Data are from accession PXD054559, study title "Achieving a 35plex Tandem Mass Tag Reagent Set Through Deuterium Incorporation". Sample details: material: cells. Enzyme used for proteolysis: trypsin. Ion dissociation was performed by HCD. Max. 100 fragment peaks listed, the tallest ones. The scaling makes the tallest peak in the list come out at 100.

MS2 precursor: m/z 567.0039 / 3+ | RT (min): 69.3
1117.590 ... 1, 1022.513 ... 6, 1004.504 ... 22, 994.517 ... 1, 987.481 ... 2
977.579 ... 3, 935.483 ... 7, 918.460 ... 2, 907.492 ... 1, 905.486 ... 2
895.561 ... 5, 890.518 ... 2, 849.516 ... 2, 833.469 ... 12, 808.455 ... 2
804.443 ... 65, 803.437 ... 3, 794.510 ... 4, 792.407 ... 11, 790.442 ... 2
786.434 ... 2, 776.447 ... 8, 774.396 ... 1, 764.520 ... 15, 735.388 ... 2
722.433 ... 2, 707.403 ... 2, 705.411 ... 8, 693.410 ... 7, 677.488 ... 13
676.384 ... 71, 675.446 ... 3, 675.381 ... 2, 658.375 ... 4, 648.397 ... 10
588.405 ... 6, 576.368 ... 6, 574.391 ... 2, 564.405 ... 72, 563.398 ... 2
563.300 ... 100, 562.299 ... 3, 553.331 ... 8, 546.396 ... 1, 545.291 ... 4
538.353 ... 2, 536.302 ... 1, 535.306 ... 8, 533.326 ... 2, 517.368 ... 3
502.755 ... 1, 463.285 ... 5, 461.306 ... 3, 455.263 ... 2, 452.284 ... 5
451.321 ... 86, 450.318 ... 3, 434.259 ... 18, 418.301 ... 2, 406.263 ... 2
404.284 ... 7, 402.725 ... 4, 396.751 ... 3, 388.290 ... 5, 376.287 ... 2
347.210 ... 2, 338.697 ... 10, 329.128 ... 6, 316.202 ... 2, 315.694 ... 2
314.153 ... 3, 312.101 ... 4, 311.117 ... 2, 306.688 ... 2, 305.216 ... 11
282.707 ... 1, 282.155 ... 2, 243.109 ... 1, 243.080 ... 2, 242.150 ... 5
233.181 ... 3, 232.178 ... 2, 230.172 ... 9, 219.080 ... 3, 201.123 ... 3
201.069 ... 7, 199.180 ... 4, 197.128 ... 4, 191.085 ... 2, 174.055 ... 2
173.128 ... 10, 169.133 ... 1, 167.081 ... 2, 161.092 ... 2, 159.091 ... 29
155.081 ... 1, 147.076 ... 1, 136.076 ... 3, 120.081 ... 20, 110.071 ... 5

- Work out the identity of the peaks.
  451.321 y(1) +K[+304.2071]
564.405 y(2) +L
282.707 y(2)(2+)
677.488 y(3) +L
764.520 y(4) +S
895.561 y(5) +M
434.259 b(1) +[+304.2071]-E
563.300 b(2) +E
676.384 b(3) +L
804.443 b(4) +Q
935.483 b(5) +M
1022.513 b(6) +S
546.396 y(2)-H2O
545.291 b(2)-H2O
658.375 b(3)-H2O
786.434 b(4)-H2O
918.460 b(5)-NH3
1004.504 b(6)-H2O
1117.590 b(7)-H2O
406.263 a(1)
535.306 a(2)
776.447 a(4)
907.492 a(5)
994.517 a(6)
173.128 internal SL-CO
191.085 internal MS-CO
201.069 internal MS-H2O
201.123 internal SL
219.080 internal MS
242.150 internal LQ
305.216 intact tag

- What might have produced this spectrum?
  [+304.2071]-EELQMSLLK[+304.2071]
Assignment confidence: 99%

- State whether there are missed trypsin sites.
  Zero.

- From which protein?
  Thyroid receptor-interacting protein 11 (TRIP11, Q15643), residues 439 to 447.